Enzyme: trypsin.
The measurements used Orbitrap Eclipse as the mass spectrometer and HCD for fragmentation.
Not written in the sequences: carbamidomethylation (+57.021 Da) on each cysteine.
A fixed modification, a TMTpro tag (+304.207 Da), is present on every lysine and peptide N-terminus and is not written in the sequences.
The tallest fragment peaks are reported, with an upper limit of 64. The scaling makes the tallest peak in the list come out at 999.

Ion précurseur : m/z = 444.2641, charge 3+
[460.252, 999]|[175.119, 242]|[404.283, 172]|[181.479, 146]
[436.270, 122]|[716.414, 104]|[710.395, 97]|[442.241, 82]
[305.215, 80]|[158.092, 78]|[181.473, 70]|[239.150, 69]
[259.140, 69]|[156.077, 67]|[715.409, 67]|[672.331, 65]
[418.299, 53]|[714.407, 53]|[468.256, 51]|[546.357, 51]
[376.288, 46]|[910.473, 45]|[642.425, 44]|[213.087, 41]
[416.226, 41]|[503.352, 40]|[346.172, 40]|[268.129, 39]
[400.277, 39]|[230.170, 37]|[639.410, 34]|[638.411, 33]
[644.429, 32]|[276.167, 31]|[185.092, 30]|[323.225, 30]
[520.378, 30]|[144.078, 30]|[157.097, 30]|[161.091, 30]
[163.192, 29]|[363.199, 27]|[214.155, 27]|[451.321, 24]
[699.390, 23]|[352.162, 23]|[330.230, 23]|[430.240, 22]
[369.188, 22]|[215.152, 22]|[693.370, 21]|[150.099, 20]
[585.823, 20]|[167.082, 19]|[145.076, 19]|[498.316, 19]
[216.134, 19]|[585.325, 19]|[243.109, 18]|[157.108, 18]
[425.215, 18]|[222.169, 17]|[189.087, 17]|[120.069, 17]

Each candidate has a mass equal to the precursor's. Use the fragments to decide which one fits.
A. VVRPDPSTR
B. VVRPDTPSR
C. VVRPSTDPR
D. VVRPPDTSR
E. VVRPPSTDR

Candidate A: VVRPDPSTR.

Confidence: near certain
What each peak is:
- internal PS-28, 157.097
- y1-18, 157.108
- y1-17, 158.092
- internal ST-28, 161.091
- internal PS-18, 167.082
- y1, 175.119
- internal PS, 185.092
- internal ST, 189.087
- internal PD, 213.087
- y2-17, 259.140
- y2, 276.167
- intact tag, 305.215
- b3^2, 330.230
- y3-17, 346.172
- y3, 363.199
- internal RPD, 369.188
- a1, 376.288
- b1, 404.283
- b5^2, 436.270
- y4-18, 442.241
- y4, 460.252
- internal VRPD, 468.256
- b2, 503.352
- b3-17, 642.425
- y6, 672.331
- y8-17, 910.473